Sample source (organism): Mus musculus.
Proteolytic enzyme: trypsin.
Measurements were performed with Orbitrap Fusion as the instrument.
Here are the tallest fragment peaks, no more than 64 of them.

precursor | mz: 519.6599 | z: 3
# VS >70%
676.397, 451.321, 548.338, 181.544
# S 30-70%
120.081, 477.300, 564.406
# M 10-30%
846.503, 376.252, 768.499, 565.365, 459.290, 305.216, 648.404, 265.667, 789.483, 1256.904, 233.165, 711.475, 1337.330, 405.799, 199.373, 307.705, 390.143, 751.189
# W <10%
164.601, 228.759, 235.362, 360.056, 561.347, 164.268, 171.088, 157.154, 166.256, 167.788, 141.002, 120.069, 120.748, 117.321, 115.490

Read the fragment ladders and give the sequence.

In neutral form, the 3+ precursor at m/z 519.6599 has a mass of 1555.958 Da.

Reading the y ions from the C-terminus, with water plus a proton (19.018) as the start:
y1 451.321: +432.303 = K(+304.21)
y2 564.406: +113.085 = L/I
y3 711.475: +147.069 = F
y4 768.499: +57.024 = G
Remaining mass between the last y ion and MH+: 788.47 = a gap, left open

b series from the N-terminal end, starting value H+ (1.007):
b1 376.252: +375.245 = A with the terminal +304.21
b2 477.300: +101.048 = T
b3 548.338: +71.038 = A
b4 676.397: +128.059 = Q
b5 789.483: +113.086 = L/I
b6 846.503: +57.020 = G
From the last b ion to the whole peptide (MH+, less water): 692.45 = a gap, left open

The match is the peptide (tmtpro)-ATAQIGFIK(tmtpro). Its calculated mass is 1555.958 Da. Caveat: nothing in these steps tells L from I.

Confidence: 0.99
What each peak is:
120.081 F immonium
305.216 cleaved tag
376.252 b1
451.321 y1
459.290 b2-H2O
477.300 b2
548.338 b3
564.406 y2
648.404 a4
676.397 b4
711.475 y3
768.499 y4
789.483 b5
846.503 b6